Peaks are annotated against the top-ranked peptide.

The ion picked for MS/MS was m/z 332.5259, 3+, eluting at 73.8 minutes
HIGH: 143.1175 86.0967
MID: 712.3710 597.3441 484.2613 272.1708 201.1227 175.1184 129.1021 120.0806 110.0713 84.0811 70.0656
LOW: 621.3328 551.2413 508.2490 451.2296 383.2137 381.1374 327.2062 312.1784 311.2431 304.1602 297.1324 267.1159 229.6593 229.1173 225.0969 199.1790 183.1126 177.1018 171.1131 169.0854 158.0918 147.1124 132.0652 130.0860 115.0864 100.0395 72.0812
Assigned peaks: 86.0967 = L/I immonium | 110.0713 = H immonium | 143.1175 = a2+ | 158.0918 = y1-NH3+ | 171.1131 = b2+ | 175.1184 = y1+ | 201.1227 = internal ID-CO | 229.1173 = internal ID | 312.1784 = y2+ | 383.2137 = y3+ | 484.2613 = y4+ | 597.3441 = y5+ | 712.3710 = y6+
Call: GLIDITAHR, probability 0.99
Modifications: none | Chemical formula: C43H74N14O13 | Monoisotopic mass: 994.5560 Da | Explained intensity: 62% | Bond coverage: 7 of 8 | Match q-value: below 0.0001 | Neutral mass: 994.556 Da | Order not shown by the fragments: G1-L2

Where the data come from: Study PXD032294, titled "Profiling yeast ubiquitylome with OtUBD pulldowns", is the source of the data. Derived from Saccharomyces cerevisiae. Conditions of this sample: material: whole cell lysate, affinity pulldown eluate; medium: YPD; time: mid-exponential phase. Digestion was done with trypsin. What were the spectra measured on? Q Exactive.